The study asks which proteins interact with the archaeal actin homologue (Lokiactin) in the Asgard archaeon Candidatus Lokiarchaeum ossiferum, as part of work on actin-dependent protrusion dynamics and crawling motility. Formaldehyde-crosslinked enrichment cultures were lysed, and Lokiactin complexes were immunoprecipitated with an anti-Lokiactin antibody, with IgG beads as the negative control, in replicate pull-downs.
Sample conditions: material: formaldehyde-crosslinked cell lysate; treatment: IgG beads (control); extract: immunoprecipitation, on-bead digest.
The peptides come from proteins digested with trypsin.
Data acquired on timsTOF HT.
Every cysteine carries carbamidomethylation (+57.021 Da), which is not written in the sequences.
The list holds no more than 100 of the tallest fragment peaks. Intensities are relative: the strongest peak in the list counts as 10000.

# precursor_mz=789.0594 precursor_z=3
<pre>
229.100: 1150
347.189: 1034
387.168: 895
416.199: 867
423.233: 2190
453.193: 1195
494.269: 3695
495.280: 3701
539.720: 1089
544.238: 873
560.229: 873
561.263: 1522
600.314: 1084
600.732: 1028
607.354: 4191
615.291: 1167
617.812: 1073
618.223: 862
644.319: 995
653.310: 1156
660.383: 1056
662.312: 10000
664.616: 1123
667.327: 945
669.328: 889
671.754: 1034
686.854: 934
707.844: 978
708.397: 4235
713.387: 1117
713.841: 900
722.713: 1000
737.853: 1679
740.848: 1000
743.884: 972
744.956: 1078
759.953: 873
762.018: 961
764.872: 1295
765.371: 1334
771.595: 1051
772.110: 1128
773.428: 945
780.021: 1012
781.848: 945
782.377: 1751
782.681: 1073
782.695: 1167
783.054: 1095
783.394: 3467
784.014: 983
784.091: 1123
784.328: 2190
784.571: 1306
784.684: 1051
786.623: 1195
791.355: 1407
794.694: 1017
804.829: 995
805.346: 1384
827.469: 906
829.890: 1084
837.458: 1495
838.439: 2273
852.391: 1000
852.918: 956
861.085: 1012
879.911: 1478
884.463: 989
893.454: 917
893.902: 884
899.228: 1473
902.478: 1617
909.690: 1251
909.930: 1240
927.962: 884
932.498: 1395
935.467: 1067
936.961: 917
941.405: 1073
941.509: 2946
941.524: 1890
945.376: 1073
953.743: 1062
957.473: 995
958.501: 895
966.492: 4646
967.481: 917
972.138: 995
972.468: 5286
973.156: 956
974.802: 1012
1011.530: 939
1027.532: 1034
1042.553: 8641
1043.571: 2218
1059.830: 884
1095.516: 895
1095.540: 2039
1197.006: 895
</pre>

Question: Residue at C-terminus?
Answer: That is arginine (R).

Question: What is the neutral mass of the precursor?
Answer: 2364.156 Da, calculated as (m/z − 1.00728) × 3.

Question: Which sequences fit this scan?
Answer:
  VYLSHIDITPMEEETLATFR 99%

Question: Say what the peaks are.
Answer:
  423.233 y3 +TFR
  494.269 y4 +A
  607.354 y5 +L
  708.397 y6 +T
  837.458 y7 +E
  966.492 y8 +E
  1095.540 y9 +E
  662.312 y11++ +PM
  600.314 b5
  713.387 b6 +I
  941.509 b8 +DI
  1042.553 b9 +T
  764.872 b13++
  879.911 b15++ +ET
  653.310 y11-H2O++
  783.054 precursor-H2O+++
  783.394 precursor-NH3+++
  765.371 b13++ isotope

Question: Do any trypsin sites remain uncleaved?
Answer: Missed cleavages: none.

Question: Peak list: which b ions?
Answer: b5, b6, b8, b9, b13 and b15.

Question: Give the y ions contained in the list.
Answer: y3, y4, y5, y6, y7, y8, y9 and y11.